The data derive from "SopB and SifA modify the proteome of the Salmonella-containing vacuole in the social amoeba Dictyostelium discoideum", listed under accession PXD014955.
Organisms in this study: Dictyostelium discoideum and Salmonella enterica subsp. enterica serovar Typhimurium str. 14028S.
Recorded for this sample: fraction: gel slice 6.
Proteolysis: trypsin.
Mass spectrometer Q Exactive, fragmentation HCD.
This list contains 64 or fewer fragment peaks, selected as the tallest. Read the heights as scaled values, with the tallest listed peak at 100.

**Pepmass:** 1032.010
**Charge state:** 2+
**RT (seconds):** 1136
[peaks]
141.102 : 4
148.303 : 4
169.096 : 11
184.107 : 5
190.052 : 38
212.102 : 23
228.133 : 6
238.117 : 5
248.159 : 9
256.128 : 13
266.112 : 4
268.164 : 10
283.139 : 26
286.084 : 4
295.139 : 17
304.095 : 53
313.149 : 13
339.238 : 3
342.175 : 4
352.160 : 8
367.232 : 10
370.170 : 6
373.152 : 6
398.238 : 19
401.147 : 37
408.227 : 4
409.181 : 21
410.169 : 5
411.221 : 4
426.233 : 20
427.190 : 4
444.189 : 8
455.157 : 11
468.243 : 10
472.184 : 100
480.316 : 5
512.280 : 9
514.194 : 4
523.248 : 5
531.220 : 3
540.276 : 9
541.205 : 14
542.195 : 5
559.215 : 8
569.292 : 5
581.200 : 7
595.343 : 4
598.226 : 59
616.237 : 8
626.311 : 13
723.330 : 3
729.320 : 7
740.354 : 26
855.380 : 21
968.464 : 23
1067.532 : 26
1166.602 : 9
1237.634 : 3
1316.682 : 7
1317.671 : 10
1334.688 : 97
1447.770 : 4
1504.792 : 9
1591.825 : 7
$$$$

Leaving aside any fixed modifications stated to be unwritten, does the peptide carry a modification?
Yes. What should be reported: acetylation on the N-terminus and oxidation on M1.

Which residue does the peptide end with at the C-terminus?
The residue is lysine (K).

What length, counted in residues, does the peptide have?
Length: 20 residues.

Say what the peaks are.
ion	m/z
int. PA-CO	141.102
int. PA	169.096
int. NP-CO	184.107
b1	190.052
int. NP	212.102
int. PAS-H2O	238.117
y2	248.159
int. PAS	256.128
int. GLP	268.164
int. NPA	283.139
b2-H2O	286.084
b2	304.095
int. PASG	313.149
int. PAVV	367.232
int. NPAS	370.170
a3	373.152
b3	401.147
y3	411.221
int. PASGL	426.233
a4	444.189
b4-NH3	455.157
y4	468.243
b4	472.184
int. PAVVI	480.316
a5	531.220
b5-H2O	541.205
b5-NH3	542.195
b5	559.215
y5	569.292
int. PAVVID	595.343
b6-H2O	598.226
b6	616.237
y6	626.311
y7-NH3	723.330
b7	729.320
y7	740.354
y8	855.380
y9	968.464
y10	1067.532
y11	1166.602
y12	1237.634
y13-H2O	1316.682
y13-NH3	1317.671
y13	1334.688
y14	1447.770
y15	1504.792
y16	1591.825

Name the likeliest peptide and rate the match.
* (ac)-M(ox)NPASGLPAVVIDNGTGYTK - 0.99

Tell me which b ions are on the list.
b1, b2, b3, b4, b5, b6 and b7.

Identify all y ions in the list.
y2, y3, y4, y5, y6, y7, y8, y9, y10, y11, y12, y13, y14, y15 and y16.

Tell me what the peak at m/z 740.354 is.
The ion observed at m/z 740.354 is y7. It represents the last 7 residues (NGTGYTK), charge 1+.

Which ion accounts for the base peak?
The peak at m/z 472.184 is the ion b4, which here means the first 4 residues (MNPA), charge 1+.